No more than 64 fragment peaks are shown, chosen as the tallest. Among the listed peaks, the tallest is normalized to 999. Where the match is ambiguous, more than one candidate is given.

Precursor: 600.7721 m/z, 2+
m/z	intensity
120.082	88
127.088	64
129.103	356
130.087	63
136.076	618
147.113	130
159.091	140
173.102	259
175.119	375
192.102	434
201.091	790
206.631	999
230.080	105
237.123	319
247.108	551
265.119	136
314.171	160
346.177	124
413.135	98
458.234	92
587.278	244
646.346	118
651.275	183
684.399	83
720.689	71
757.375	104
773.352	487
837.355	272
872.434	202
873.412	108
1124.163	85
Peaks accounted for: 175.119: y1; 651.275: y5; 837.355: y6; 265.119: b2; 458.234: y4-CH4SO; 587.278: y5-CH4SO; 247.108: b2-H2O; 346.177: b3-H2O; 237.123: a2; 136.076: Imm-Y; 159.091: Imm-W
Leading candidate: YTVWEAM[Oxidation]ER
Reliability: 0.99
Monoisotopic mass: 1199.5281 Da | Share of listed intensity explained: 39% | Bonds covered: 4 of 8 | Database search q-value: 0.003 | Protein's organism: Pyrococcus furiosus | Precursor neutral mass: 1199.530 Da

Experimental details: Sample from Pyrococcus furiosus. Sample conditions: strain: HisOnly; material: His-tag affinity eluate from cell lysate; genotype: plasmid expressing 6xHis-tag only; treatment: pulldown bait: His-tag only (control); time: 12 hours growth; medium: half-strength SME with yeast extract, peptone, pyruvate; setting: 95 °C, anaerobic. Protease: trypsin. Instrument: Q Exactive HF.